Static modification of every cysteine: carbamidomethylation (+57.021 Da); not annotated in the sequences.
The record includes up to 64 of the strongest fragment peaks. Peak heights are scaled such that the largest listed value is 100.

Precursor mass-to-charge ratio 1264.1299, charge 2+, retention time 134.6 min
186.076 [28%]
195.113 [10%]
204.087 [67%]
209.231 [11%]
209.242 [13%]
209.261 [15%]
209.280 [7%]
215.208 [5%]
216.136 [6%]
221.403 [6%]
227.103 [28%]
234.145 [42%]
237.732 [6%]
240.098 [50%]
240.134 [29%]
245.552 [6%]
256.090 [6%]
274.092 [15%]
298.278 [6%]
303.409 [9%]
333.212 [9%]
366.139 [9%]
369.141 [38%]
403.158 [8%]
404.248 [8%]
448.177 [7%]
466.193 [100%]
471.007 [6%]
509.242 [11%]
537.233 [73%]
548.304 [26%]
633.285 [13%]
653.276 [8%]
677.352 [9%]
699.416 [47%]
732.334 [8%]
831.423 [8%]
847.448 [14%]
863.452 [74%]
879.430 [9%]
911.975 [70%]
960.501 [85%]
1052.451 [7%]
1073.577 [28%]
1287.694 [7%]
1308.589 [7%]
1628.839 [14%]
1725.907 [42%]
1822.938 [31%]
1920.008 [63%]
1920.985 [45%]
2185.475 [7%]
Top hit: [-17.0265]-QQEPAAPPPPEDVDLLGLEGSAVSK
Confidence: confident
Modifications: cyclisation to pyroglutamate on the N-terminus; Chemical formula: C111H175N27O40; Monoisotopic mass: 2526.2490 Da; Error: -1.5 ppm; Matched intensity: 68%; Bonds covered: 15 of 24; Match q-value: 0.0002; Observed mass: 2526.245 Da; Stretches of unproven order: Q1-Q2, P10-D12, V13-L16, G17-L18, G20-S21, S24-K25
Peak annotations: 195.113 (internal PP), 216.136 (y2-H2O), 227.103 (internal EP), 234.145 (y2), 240.098 (b2), 240.134 (internal PAA), 333.212 (y3), 369.141 (b3), 404.248 (y4), 448.177 (b4-H2O), 466.193 (b4), 537.233 (b5), 548.304 (y6), 633.285 (internal PPPPED), 653.276 (internal PPEDVD), 677.352 (y7), 847.448 (y9), 863.452 (y17^2), 911.975 (y18^2), 960.501 (y19^2), 1287.694 (y13), 1628.839 (y16), 1725.907 (y17), 1822.938 (y18), 1920.008 (y19)

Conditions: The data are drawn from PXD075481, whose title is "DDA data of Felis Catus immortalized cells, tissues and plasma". Sample species: Felis catus. The sample: material: brain tissue; health: healthy. The sample was digested using trypsin. Precursors were fragmented using HCD; instrument: Q Exactive HF.